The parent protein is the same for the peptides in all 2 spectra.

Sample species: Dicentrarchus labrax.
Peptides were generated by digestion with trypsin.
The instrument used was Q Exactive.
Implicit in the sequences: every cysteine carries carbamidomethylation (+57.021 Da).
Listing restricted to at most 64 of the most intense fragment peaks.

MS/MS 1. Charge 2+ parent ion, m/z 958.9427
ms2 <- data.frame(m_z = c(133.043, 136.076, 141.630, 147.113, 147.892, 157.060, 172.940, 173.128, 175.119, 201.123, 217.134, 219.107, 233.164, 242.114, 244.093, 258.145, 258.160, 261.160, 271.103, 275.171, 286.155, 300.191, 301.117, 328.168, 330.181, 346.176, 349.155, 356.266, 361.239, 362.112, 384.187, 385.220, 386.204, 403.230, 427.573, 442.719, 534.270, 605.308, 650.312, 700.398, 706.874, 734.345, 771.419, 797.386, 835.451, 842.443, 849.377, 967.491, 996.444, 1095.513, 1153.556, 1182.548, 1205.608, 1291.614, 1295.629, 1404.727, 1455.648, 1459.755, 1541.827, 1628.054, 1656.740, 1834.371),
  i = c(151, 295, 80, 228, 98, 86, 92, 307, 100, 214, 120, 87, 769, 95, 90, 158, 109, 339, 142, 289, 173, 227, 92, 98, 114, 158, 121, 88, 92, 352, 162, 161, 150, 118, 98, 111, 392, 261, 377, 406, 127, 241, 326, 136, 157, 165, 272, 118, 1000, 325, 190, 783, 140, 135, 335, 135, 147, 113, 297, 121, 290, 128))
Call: FISNCLSVFDEAMQQK, 90%
Peak identities:
147.113 y1
275.171 y2
403.230 y3
534.270 y4
605.308 y5
734.345 y6
849.377 y7
996.444 y8
1095.513 y9
1182.548 y10
1295.629 y11
1455.648 y12
1656.740 y14
261.160 b2
258.145 y2-NH3
385.220 y3-H2O
386.204 y3-NH3
330.181 b3-H2O
233.164 a2
173.128 int IS-CO
201.123 int IS
300.191 int LSV
362.112 int SNC
133.043 imm C(cam)

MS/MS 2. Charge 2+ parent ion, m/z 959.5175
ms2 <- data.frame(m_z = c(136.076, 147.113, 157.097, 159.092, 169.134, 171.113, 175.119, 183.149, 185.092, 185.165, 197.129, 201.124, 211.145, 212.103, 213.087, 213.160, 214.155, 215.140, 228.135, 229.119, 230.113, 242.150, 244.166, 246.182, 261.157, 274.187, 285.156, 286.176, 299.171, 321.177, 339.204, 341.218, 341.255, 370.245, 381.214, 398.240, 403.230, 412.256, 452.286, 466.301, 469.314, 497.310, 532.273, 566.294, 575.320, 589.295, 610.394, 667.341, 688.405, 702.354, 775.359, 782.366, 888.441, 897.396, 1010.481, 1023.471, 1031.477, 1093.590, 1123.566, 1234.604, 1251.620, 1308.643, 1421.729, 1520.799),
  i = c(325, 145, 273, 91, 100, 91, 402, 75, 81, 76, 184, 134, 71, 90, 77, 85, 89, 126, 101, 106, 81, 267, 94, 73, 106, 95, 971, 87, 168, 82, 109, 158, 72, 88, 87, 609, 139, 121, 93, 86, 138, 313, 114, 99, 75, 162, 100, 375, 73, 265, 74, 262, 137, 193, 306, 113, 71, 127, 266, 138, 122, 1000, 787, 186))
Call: GVQLVLGQLIDDTYLDR, 99%
Peak identities:
175.119 y1
403.230 y3
566.294 y4
667.341 y5
782.366 y6
897.396 y7
1010.481 y8
1123.566 y9
1251.620 y10
1308.643 y11
1421.729 y12
1520.799 y13
157.097 b2
285.156 b3
398.240 b4
497.310 b5
610.394 b6
1234.604 y10-NH3
381.214 b4-NH3
370.245 a4
469.314 a5
171.113 int LG
185.165 int LV-CO
201.124 int ID-CO
213.160 int LV
214.155 int QL-CO
228.135 int VQ
229.119 int ID
242.150 int QL
299.171 int LGQ
341.218 int VQL
412.256 int LGQL
136.076 imm Y

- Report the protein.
  E3 UFM1-protein ligase 1 (ufl1, A0A8C4GM53).

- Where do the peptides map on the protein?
  GVQLVLGQLIDDTYLDR (106-122), FISNCLSVFDEAMQQK (368-383).

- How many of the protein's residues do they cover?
  Out of 797 residues, 33; that is 4%.